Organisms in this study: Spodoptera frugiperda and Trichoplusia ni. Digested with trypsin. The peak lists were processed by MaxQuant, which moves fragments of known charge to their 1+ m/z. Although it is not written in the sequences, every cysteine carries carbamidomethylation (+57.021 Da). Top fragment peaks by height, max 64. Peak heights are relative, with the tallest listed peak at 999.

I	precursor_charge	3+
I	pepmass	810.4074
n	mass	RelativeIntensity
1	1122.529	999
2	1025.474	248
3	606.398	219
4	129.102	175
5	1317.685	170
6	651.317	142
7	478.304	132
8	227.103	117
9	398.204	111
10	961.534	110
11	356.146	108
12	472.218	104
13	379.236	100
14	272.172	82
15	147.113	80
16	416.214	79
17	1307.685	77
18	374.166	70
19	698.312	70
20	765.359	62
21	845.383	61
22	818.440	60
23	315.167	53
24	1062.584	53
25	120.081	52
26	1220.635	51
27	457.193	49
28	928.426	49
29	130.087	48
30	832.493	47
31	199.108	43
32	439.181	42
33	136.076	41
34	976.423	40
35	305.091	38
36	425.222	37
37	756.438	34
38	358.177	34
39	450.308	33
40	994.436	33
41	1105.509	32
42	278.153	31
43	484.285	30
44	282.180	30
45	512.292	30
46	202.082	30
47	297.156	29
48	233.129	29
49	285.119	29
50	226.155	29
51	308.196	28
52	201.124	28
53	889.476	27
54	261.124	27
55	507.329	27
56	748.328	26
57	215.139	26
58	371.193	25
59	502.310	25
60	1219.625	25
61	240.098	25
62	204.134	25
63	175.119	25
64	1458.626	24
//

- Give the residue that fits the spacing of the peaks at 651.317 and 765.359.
  Measured gap 114.042 versus residue mass 114.043: a match to asparagine (N).

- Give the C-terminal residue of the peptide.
  K, that is, lysine.

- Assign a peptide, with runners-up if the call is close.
  * KPPLAVPEETSSAPPYNPEFMK (very strong, 99%)

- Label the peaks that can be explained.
  147.113 y(1)
278.153 y(2)
425.222 y(3)
651.317 y(5)
765.359 y(6)
928.426 y(7)
1025.474 y(8)
1122.529 y(9)
226.155 b(2)
507.329 b(5)
606.398 b(6)
832.493 b(8)
961.534 b(9)
1062.584 b(10)
1307.685 b(13)
129.102 y(1)-H2O
130.087 y(1)-NH3
261.124 y(2)-NH3
748.328 y(6)-NH3
1105.509 y(9)-NH3
1219.625 b(12)-NH3
199.108 int PE-CO
227.103 int PE
282.180 int PLA
308.196 int PPL
356.146 int PEE
358.177 int PPY
379.236 int PPLA
457.193 int PEET
472.218 int PPYN
478.304 int PPLAV
698.312 int PPYNPE
120.081 imm. F
136.076 imm. Y

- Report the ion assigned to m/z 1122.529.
  Peak m/z 1122.529 -> y(9): the last 9 residues (PPYNPEFMK), charge 1+.

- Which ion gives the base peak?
  m/z 1122.529 corresponds to y(9), i.e. the last 9 residues (PPYNPEFMK), charge 1+.